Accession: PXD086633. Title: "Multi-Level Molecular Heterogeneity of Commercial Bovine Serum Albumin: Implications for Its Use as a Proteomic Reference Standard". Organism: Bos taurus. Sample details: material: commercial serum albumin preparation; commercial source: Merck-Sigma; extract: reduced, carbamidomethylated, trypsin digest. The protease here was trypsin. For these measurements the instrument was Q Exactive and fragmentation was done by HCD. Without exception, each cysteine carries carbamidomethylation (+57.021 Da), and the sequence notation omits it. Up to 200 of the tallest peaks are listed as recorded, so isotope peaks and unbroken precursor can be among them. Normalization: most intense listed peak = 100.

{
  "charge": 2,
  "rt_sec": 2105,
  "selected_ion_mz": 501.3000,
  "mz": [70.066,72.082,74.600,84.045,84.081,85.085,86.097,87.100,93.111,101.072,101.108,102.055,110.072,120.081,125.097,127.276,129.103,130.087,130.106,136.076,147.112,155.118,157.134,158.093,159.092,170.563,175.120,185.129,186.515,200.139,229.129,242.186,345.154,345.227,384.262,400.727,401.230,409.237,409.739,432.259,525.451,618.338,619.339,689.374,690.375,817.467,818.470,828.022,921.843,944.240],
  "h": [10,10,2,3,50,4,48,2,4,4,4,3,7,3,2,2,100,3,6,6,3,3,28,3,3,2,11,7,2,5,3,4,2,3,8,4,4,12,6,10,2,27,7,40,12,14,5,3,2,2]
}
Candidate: ALKAWSVAR (99%)
Modified residues: none; Chemical formula: C46H76N14O11; Monoisotopic mass: 1000.5818 Da; Backbone bonds with an ion: 6 of 8; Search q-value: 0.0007; Source protein: Albumin (ALB, P02769); Location: 233-241; Taxon: Bos taurus; Neutral mass: 1000.585 Da; Stretches of unproven order: A1-L2, V7-A8
Assigned peaks: 72.082 = imm V, 84.081 = imm K-NH3, 85.085 = imm K-NH3 iso1, 86.097 = imm L/I, 87.100 = imm L/I iso1, 101.108 = imm K, 157.134 = a2, 158.093 = y1-NH3, 159.092 = imm W, 175.120 = y1, 185.129 = b2, 200.139 = internal-KA, 229.129 = y2-NH3, 242.186 = internal-LK, 345.154 = internal-AWS, 345.227 = y3, 384.262 = b4, 400.727 = y7-NH3^2, 401.230 = y7-NH3^2 iso1, 409.237 = y7^2, 409.739 = y7^2 iso1, 432.259 = y4, 618.338 = y5, 619.339 = y5 iso1, 689.374 = y6, 690.375 = y6 iso1, 817.467 = y7, 818.470 = y7 iso1